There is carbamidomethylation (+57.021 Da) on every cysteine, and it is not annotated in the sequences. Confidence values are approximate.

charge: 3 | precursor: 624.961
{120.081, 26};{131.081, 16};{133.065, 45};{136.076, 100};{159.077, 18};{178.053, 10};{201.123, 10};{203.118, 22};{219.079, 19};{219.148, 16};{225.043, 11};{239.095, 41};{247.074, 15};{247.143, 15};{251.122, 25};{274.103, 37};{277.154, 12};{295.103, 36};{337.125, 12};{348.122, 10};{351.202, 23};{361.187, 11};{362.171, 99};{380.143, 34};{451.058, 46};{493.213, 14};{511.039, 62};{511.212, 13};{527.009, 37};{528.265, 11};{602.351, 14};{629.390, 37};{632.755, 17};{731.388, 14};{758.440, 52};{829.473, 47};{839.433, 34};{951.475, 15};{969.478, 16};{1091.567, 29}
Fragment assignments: {"y6": 602.351, "y7": 731.388, "y9": 951.475, "b5": 528.265, "a2": 159.077, "Imm-Y": 136.076}
Assignment: ADIEVACYGYEGIDAVK
P(correct): 90%
Other possibilities: -
Mods: only the fixed ones | Molecular formula: C82H125N19O29S | Theoretical neutral mass: 1871.8611 Da | Matched intensity: 15% | Backbone bonds with an ion: 4 of 16 | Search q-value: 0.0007 | Protein: Eukaryotic translation initiation factor 2 subunit 1 (EIF2S1, P05198) | Location: 193-209 | Organism: Homo sapiens | Residues whose order the peaks leave open: A1-V5, A6-Y8, G9-Y10, G12-K17

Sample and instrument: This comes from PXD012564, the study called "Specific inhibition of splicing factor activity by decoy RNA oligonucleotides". Taxonomy: Homo sapiens. Sample details: strain: HEK293; material: nuclear extract; extract: biotinylated RNA oligonucleotide pull-down. The peptides come from proteins digested with trypsin. Acquisition instrument: Q Exactive. These are deconvoluted peaks, so an ion of higher charge, the precursor included, can appear at its 1+ m/z.